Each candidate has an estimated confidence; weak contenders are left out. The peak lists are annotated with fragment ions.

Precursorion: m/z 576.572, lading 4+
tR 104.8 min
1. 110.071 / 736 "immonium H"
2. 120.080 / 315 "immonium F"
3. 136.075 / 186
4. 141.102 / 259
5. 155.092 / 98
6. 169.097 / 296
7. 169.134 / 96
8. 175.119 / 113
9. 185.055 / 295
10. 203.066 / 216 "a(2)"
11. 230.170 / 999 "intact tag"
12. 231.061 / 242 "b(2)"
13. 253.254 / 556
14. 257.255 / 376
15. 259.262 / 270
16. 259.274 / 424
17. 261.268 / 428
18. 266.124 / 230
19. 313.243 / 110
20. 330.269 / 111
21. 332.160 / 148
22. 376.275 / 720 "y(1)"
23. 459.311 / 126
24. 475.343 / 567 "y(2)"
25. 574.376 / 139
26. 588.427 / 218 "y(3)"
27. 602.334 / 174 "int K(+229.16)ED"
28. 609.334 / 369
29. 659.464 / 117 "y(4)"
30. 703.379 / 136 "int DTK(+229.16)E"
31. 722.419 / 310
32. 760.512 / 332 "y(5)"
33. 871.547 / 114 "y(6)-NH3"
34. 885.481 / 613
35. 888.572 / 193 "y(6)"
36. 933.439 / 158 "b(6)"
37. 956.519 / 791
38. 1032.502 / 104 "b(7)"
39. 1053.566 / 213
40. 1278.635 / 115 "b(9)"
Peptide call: DDTK(+229.16)EDVFVHQTAIVK(+229.16) 99%
Mods: a TMT 6/10/11-plex tag on K4 and a TMT 6/10/11-plex tag on K16; Monoisotopic mass: 2302.2575 Da; Share of listed intensity explained: 45%; Bond coverage: 10 of 15; Order not fixed by the main ion series: T3-D6, F8-V9

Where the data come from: Biological source: Mytilus galloprovincialis. Mediterranean mussels were challenged with waterborne Vibrio splendidus for 24 hours and hemolymph proteomes were compared with unchallenged controls. Hemocytes and serum were analysed separately, each as a TMT 10-plex of 5 control and 5 infected pools, fractionated into 8 high-pH fractions. Sample details: run type: fraction series; material: hemocytes; tmt mix: 5 control and 5 Vibrio splendidus infected pools; fraction: high pH fraction 4. Protease used: trypsin. Data acquired on LTQ Orbitrap Elite.